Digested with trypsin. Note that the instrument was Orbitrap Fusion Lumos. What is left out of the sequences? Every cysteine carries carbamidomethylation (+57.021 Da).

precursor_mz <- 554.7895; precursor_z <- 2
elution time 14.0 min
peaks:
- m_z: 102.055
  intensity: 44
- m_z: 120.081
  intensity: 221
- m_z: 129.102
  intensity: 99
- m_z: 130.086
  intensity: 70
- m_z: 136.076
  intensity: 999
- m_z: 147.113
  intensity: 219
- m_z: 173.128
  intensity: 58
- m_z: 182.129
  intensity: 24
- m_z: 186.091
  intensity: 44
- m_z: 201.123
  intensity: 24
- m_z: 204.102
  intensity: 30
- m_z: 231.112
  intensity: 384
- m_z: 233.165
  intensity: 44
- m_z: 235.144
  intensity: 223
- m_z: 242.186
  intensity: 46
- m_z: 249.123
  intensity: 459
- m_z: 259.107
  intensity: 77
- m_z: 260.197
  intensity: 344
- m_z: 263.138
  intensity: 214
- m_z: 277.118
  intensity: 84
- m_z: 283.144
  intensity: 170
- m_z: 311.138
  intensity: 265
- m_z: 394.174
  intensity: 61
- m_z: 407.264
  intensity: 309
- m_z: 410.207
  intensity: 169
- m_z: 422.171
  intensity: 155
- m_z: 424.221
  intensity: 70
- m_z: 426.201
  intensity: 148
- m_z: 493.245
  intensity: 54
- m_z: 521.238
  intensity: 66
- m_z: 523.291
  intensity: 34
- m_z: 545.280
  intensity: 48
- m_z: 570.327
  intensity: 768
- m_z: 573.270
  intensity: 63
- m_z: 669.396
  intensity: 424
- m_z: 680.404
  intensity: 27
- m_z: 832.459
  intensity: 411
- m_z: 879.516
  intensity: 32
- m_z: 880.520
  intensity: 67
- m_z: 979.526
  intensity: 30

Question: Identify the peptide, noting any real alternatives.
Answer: EFYVYFLK 99%

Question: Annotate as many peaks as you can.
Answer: {"a1": 102.055, "F immonium": 120.081, "y1-H2O": 129.102, "y1-NH3": 130.086, "Y immonium": 136.076, "y1": 147.113, "YV-CO internal": 235.144, "y2-H2O": 242.186, "a2": 249.123, "b2-H2O": 259.107, "y2": 260.197, "YV internal": 263.138, "b2": 277.118, "FY-CO internal": 283.144, "FY internal": 311.138, "y3": 407.264, "FYV internal": 410.207, "b3-H2O": 422.171, "YFL internal": 424.221, "YVY internal": 426.201, "b4-H2O": 521.238, "VYFL internal": 523.291, "y4": 570.327, "FYVY internal": 573.270, "y5": 669.396, "y6": 832.459, "y7": 979.526}

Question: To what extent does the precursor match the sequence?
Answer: Calc. m/z 554.7893, error +0.3 ppm.

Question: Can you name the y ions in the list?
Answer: y1, y2, y3, y4, y5, y6 and y7.